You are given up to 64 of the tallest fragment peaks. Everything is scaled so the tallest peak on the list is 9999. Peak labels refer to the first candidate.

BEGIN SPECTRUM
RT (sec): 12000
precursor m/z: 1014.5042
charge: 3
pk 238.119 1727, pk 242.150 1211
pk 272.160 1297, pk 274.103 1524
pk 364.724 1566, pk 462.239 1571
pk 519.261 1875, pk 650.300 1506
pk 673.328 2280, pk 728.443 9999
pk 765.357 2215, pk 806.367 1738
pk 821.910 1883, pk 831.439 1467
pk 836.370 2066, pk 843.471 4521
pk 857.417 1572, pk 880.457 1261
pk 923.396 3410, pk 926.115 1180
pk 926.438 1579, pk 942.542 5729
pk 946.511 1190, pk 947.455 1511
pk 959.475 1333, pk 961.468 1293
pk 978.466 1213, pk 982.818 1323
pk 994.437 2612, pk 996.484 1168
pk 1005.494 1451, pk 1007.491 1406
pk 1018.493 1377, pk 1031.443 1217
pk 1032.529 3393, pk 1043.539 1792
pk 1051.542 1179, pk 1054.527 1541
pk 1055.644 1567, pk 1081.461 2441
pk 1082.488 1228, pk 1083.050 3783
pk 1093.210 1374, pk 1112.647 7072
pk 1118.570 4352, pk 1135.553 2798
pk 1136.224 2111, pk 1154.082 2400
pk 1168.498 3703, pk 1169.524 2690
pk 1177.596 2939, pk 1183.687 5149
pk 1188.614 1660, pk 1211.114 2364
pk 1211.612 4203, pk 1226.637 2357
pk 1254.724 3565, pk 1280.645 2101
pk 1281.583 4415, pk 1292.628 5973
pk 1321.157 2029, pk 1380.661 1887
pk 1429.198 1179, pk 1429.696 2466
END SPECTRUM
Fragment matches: 728.443 (y6), 364.724 (y6 2+), 843.471 (y7), 942.542 (y8), 1112.647 (y10), 1183.687 (y11), 1254.724 (y12), 946.511 (y17 2+), 1032.529 (y19 2+), 1083.050 (y20 2+), 1118.570 (y21 2+), 1154.082 (y22 2+), 1211.114 (y23 2+), 1292.628 (y24 2+), 1321.157 (y25 2+), 1429.198 (y27 2+), 272.160 (b3), 806.367 (b8), 978.466 (b10), 242.150 (internal AGI), 274.103 (internal SEG), 1211.612 (y23 2+ isotope), 1429.696 (y27 2+ isotope)
Candidate peptides:
1) AISEGYNAATGDYVDM[Oxidation]LAAGIVDPAK[Carbamidomethyl]VTR 0.70

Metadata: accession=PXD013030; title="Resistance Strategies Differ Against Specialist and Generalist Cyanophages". Conditions of this sample: organism: Synechococcus; treatment: cyanophage infection. The proteins had been digested by trypsin. Measured on Q Exactive (HCD).